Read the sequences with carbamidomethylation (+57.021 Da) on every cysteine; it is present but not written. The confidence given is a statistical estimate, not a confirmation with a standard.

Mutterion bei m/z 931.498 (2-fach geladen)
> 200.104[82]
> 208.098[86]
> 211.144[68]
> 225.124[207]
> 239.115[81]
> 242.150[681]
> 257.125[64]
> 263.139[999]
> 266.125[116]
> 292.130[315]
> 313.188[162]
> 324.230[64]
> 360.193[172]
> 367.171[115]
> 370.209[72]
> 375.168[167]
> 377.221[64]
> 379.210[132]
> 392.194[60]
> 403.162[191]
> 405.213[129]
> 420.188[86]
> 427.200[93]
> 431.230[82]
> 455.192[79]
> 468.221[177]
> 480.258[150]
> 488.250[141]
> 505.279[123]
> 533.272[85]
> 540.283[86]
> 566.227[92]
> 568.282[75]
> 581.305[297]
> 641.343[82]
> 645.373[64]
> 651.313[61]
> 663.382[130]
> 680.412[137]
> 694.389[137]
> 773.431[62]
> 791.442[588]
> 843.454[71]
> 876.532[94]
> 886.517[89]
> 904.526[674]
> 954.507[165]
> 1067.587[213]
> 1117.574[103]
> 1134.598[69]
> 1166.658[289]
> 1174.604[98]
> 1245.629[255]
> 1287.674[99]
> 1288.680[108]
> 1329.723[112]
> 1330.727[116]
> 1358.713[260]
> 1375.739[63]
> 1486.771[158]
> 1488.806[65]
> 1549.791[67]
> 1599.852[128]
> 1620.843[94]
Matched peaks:
225.124: b2-NH3
242.150: b2
257.125: internal QAG
263.139: y2
292.130: internal AGY
313.188: b3
324.230: internal PLL
367.171: internal THQ
370.209: b4
379.210: internal HQI
420.188: internal QAGY
455.192: internal AGYY
468.221: internal TTHQ
480.258: internal THQI
505.279: a5
533.272: b5
641.343: y5
663.382: internal PLLTTH
1166.658: y10
1329.723: y11
1330.727: y11 isotope
1358.713: b12
1486.771: b13
1599.852: b14
1620.843: y14
Interpretation: LQAGYYPLLTTHQIPF, probability 99%
Elemental formula: C90H132N20O23; Matched intensity: 48%; Backbone bonds with an ion: 9 of 15; Protein: Arylphorin-like (LOC113516215, A0ABM3N0F0); Protein's organism: Galleria mellonella; Observed mass: 1860.981 Da; Specificity: one end was not made by the enzyme

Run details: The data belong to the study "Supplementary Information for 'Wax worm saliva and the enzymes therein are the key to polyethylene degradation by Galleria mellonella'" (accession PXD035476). Derived from Galleria mellonella. Experimental condition: material: saliva; time: larva; medium: beeswax. Digestion protease: trypsin. Acquired on Q Exactive HF.